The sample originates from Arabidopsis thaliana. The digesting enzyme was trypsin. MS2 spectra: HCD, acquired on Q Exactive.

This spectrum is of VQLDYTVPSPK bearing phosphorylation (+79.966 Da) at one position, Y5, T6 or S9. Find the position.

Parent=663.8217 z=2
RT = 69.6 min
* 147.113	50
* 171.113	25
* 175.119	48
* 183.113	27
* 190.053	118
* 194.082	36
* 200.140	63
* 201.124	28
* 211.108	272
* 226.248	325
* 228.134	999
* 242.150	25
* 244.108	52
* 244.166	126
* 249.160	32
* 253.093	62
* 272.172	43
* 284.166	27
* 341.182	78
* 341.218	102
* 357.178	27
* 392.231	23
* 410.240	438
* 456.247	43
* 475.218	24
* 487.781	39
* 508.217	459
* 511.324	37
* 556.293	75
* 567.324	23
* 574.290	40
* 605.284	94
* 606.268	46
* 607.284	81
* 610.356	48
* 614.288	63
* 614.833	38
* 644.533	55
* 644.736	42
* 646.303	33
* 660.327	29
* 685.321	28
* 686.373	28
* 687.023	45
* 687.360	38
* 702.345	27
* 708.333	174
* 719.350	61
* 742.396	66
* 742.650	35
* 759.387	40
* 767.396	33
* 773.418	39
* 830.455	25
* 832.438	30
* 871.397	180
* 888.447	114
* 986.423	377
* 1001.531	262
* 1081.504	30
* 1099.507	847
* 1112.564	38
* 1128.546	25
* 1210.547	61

Result: site S9, VQLDYTVPS(ph)PK. For y4 at 508.217 and y5 at 607.284, S9 gives a match and placement on T6 gives none. A modification at S9 accounts for y4 at 508.217, y5 at 607.284 and y6 at 708.333, whereas one at Y5 does not.

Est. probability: 99%
Fragment ions:
b2	228.13
y9	1099.51
y4	508.22
y4-H3PO4	410.24
y8	986.42
b2-NH3	211.11
y9-H3PO4	1001.53
y7	871.40
y6	708.33
y2	244.17
y8-H3PO4	888.45
b3	341.22
y10-H2O++	605.28
y5	607.28
a2	200.14
y10++	614.29
y10-NH3	1210.55
y1	147.11
y6-H3PO4	610.36
b4	456.25
y7-H3PO4	773.42
prec-H3PO4++	614.83
y9-H2O	1081.50
internal TV	201.12
internal QLD	357.18
internal TV-H2O	183.11
b6-H2O	702.35
internal QL	242.15